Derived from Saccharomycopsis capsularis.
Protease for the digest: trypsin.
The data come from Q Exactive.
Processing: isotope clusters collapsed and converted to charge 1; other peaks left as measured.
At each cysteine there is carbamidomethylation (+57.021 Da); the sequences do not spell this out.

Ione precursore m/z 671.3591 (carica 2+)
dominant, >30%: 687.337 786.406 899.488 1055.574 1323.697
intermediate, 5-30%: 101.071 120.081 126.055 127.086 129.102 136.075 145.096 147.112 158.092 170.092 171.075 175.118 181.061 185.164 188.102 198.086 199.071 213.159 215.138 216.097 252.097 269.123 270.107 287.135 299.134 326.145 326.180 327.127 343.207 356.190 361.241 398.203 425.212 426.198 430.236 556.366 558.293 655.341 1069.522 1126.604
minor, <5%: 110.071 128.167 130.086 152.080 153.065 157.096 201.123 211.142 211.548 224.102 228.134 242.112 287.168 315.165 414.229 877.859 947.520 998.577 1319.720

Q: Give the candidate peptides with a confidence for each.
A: QSAGVIVEQSPAR (very high)

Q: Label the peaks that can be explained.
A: 899.488 [y8], 786.406 [y7], 687.337 [y6], 1055.574 [y10], 129.102 [int(GV-CO)], 558.293 [y5], 216.097 [b2], 327.127 [b4-NH3], 1126.604 [y11], 426.198 [b5-NH3], 101.071 [a1], 270.107 [b3-NH3], 326.145 [b4-H2O], 198.086 [b2-H2O], 425.212 [b5-H2O], 175.118 [y1], 343.207 [y3], 269.123 [b3-H2O], 287.135 [b3], 430.236 [y4], 185.164 [int(VI-CO)], 326.180 [y3-NH3], 188.102 [a2], 199.071 [b2-NH3], 158.092 [y1-NH3], 213.159 [int(VI)], 998.577 [y9], 228.134 [int(AGV)], 315.165 [int(SAGV)], 157.096 [int(GV)]

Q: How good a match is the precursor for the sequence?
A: Calculation gives m/z 671.3597, hence an error of -0.9 ppm.

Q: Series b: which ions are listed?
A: b2 and b3.